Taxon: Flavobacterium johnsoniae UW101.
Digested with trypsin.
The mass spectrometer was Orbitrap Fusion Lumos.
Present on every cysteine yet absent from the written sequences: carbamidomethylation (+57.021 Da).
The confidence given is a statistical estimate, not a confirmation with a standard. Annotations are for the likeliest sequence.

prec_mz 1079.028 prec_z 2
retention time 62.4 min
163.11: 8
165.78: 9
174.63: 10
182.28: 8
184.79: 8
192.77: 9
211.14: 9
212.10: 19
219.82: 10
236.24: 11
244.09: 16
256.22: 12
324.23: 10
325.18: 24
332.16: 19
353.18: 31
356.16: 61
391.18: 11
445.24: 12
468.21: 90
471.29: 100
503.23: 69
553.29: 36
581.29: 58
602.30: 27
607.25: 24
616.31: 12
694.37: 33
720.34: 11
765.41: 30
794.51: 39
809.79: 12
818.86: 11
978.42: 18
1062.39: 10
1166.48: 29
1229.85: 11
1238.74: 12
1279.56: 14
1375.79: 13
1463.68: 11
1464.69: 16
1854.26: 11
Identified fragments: 468.21 b4 | 581.29 b5 | 553.29 a5 | 694.37 b6 | 353.18 b3 | 765.41 b7 | 1166.48 y10 | 607.25 y5 | 325.18 a3 | 978.42 y8 | 1464.69 y13 iso1 | 1279.56 y11 | 1463.68 y13 | 720.34 y6 | 391.18 y3
Matches:
#1 (-17.03)-QLQDIIAILGMEELSEEDK | confident
PTMs: cyclisation to pyroglutamate on the N-terminus
Molecular formula: C93H153N21O35S
Monoisotopic mass: 2156.0559 Da
Intensity explained: 44%
Bonds covered: 11 of 18
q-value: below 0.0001
Measured neutral mass: 2156.041 Da
Order taken from the database: Q1-Q3, G10-M11, S15-E16, E17-K19